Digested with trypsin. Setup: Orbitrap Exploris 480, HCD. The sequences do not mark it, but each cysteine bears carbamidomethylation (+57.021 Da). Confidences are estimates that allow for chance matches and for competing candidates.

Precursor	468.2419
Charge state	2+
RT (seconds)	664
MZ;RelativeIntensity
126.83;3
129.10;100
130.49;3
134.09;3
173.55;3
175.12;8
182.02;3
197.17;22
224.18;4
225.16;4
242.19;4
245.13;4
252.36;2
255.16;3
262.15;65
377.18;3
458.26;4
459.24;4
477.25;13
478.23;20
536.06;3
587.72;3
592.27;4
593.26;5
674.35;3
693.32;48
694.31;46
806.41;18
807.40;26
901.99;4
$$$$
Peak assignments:
y1 175.12
y2 262.15
y3 377.18
y4 478.23
y5 593.26
y6 694.31
y7 807.40
b2 242.19
b4 458.26
b6 674.35
y2-NH3 245.13
b2-H2O 224.18
b2-NH3 225.16
p-H2O^2 459.24
Ranking:
1) KITDTN[+0.9840]SR: 99%
Molecular formula: C37H66N12O16 | Calculated monoisotopic mass: 934.4720 Da | Precursor error: -2.9 ppm | Intensity explained: 46% | Bond coverage: 7 of 7 | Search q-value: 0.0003 | Observed mass: 934.469 Da